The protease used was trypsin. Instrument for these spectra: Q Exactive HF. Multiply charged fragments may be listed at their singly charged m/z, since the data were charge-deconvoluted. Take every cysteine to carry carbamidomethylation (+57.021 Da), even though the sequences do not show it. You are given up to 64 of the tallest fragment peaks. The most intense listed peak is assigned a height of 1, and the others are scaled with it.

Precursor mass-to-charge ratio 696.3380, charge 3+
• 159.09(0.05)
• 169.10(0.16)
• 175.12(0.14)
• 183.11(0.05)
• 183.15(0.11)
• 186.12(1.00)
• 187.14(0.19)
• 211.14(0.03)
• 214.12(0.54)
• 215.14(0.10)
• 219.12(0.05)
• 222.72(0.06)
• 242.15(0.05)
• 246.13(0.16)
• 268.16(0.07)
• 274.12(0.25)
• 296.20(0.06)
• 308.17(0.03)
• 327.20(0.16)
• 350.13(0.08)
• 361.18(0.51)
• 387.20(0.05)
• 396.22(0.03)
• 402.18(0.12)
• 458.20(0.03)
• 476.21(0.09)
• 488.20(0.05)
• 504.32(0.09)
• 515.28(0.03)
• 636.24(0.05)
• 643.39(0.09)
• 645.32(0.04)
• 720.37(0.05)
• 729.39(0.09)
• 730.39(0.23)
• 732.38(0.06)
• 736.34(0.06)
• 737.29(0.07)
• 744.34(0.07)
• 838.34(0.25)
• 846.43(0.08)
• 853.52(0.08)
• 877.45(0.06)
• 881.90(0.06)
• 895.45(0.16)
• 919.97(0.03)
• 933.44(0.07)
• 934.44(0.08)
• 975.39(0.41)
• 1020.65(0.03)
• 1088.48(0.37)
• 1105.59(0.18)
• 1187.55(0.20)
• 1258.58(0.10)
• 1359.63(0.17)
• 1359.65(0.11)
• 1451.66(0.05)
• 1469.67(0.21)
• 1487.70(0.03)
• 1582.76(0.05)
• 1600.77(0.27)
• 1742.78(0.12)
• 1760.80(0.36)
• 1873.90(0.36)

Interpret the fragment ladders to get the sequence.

Precursor: m/z 696.3380; charge: 3+; neutral mass: 2085.992 Da.

The y ladder begins at 19.018 (water plus a proton) and is read from the C-terminus:
y1 175.12: +156.10 = R
y ion 361.18: +186.06 = possibly W, or A + D, or E + G (order not shown)
y ion 476.21: +115.03 = tentatively D
y ion 636.24: +160.03 = C(+57.02)
y ion 737.29: +101.05 = T
y ion 838.34: +101.05 = T
y ion 975.39: +137.05 = H
y ion 1088.48: +113.09 = L/I
y ion 1187.55: +99.07 = V
y ion 1258.58: +71.03 = A
y ion 1359.63: +101.05 = T
y ion 1487.70: +128.07 = Q
y ion 1600.77: +113.07 = L/I
y ion 1760.80: +160.03 = C(+57.02)
y ion 1873.90: +113.10 = L/I
Step from the final y ion to the whole peptide (MH+): 213.10 = possibly N + V (order not shown)

From a start of one proton (1.007), the b ions read from the N-terminal end:
b2 214.12: +213.11 = possibly G + R, or N + V (order not shown)
b3 327.20: +113.08 = L/I

Result: <gap 213.11>LCLQTAVLHTTC<gap 115.03><gap 186.06>R, incomplete where a mass is shown. Mass does not tell L from I, so L stands for either.

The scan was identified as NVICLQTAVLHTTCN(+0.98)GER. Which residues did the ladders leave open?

- NV: calculated 213.111, observed 213.11
- N(+0.98): calculated 115.027, observed 115.03
- GE: calculated 186.064, observed 186.06
Its calculated mass is 2085.994 Da, and the precursor gives 2085.992.

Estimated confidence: near certain, 99%
Peak assignments:
175.12 y1
361.18 y3
476.21 y4
636.24 y5
737.29 y6
838.34 y7
975.39 y8
488.20 y8++
1088.48 y9
1187.55 y10
1258.58 y11
1359.63 y12
1487.70 y13
744.34 y13++
1600.77 y14
1760.80 y15
1873.90 y16
214.12 b2
327.20 b3
458.20 y4-H2O
1469.67 y13-H2O
1582.76 y14-H2O
1742.78 y15-H2O
186.12 a2
242.15 int(LQ)
246.13 int(IC-CO)
274.12 int(IC)
387.20 int(ICL)
402.18 int(CLQ)